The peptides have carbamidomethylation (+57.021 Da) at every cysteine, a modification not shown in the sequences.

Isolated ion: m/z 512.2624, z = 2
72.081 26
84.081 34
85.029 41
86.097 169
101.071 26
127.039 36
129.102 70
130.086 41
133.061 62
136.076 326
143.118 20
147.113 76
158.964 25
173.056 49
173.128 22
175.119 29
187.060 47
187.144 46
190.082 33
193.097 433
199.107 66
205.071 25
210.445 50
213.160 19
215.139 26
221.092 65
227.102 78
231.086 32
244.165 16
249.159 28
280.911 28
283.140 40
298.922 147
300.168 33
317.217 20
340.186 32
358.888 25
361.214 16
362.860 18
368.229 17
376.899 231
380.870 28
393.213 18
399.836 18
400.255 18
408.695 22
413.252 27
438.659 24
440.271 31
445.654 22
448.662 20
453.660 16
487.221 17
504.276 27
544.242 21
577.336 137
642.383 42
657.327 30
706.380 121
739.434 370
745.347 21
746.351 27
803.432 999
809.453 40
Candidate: GYPEIM[Oxidation]GIK
Certainty: 98%
Calculated monoisotopic mass: 1022.5107 Da
Intensity explained: 67%
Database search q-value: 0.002
Organism: Nitrososphaera viennensis
Neutral mass: 1022.510 Da
Residues the ladder does not order: G1-Y2, I5-M6, G7-I8
Fragment annotation: 84.081 is Imm-K-NH3; 86.097 is Imm-L/I; 129.102 is y1-H2O; 130.086 is y1-NH3; 136.076 is Imm-Y; 147.113 is y1; 193.097 is a2; 199.107 is int(PE-CO); 221.092 is b2; 227.102 is int(PE); 317.217 is y3; 340.186 is int(PEI); 393.213 is y7-H2O²⁺; 400.255 is y4-CH4SO; 487.221 is int(PEIM[Oxidation]); 544.242 is int(PEIM[Oxidation]G); 577.336 is y5; 642.383 is y6-CH4SO; 657.327 is int(PEIM[Oxidation]GI); 706.380 is y6; 739.434 is y7-CH4SO; 803.432 is y7

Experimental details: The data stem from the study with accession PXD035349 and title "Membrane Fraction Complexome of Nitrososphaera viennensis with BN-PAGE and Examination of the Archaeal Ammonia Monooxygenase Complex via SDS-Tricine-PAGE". Organism(s): Nitrososphaera viennensis EN76. Sample details: strain: EN76; material: membrane fraction; medium: freshwater medium with ammonium chloride and pyruvate; setting: continuous bioreactor culture; extract: n-dodecyl-beta-D-maltoside solubilised membrane proteins, gel bands. Digestion: trypsin. The instrument used was Q Exactive HF. The peak lists were processed by MaxQuant, which moves fragments of known charge to their 1+ m/z.